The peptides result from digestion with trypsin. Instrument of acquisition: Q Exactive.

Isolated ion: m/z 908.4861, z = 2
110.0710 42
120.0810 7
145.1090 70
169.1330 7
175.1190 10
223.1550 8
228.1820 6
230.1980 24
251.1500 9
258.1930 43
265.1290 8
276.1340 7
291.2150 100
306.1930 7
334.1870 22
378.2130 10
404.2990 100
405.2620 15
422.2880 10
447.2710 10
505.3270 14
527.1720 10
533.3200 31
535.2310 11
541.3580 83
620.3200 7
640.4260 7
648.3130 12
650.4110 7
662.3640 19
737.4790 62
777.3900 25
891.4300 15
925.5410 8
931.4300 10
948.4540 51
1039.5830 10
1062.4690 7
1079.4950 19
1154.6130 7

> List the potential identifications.
(itraq4)-LFQEDNGMPVHLK(itraq4) - 0.99

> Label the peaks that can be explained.
y2 at 404.2990; y1 at 291.2150; y3 at 541.3580; cleaved tag at 145.1090; y5 at 737.4790; b7 at 948.4540; b1 at 258.1930; immonium H at 110.0710; b3 at 533.3200; b5 at 777.3900; a1 at 230.1980; int(PVH) at 334.1870; b4 at 662.3640; b8 at 1079.4950; b2 at 405.2620; b6 at 891.4300; a3 at 505.3270; y8 at 1039.5830; b7-NH3 at 931.4300; int(PVHL) at 447.2710; int(HL) at 251.1500; y7 at 925.5410; int(HL-CO) at 223.1550; y9 at 1154.6130; b8-NH3 at 1062.4690; y4 at 640.4260; immonium F at 120.0810; int(FQ) at 276.1340

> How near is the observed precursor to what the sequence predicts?
Calculated m/z 908.4869 implies an error of -0.9 ppm.

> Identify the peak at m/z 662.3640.
m/z 662.3640 represents b4, namely the first 4 residues (LFQE), charge 1+.

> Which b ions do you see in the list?
b1, b2, b3, b4, b5, b6, b7 and b8.